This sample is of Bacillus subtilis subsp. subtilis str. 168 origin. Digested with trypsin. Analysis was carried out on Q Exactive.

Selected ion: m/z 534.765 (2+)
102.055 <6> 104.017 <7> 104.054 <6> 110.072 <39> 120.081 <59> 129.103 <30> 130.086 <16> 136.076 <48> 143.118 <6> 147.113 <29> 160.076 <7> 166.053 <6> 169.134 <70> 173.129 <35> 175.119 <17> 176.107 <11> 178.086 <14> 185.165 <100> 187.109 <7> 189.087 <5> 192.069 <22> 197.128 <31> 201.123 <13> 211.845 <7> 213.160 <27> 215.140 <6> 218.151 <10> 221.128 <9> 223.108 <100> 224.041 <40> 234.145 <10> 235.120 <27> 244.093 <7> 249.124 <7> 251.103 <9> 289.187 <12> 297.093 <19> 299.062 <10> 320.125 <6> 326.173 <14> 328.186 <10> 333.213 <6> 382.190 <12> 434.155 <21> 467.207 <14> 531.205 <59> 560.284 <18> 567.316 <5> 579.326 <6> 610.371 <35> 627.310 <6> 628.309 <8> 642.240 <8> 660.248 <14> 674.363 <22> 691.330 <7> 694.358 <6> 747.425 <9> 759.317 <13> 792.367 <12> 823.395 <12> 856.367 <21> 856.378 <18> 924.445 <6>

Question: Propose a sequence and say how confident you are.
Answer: {"VLPVEPHMM[+15.9949]": 0.90, "VLPVEPHM[+15.9949]M": 0.10}

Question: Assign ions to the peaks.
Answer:
166.053 → y1
297.093 → y2
434.155 → y3
531.205 → y4
660.248 → y5
759.317 → y6
856.367 → y7
213.160 → b2
467.207 → y4-CH4SO
642.240 → y5-H2O
792.367 → y7-CH4SO
185.165 → a2
326.173 → internal-PVE
560.284 → internal-PVEPH
102.055 → immonium E
104.054 → immonium M
110.072 → immonium H

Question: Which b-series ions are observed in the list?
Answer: b2.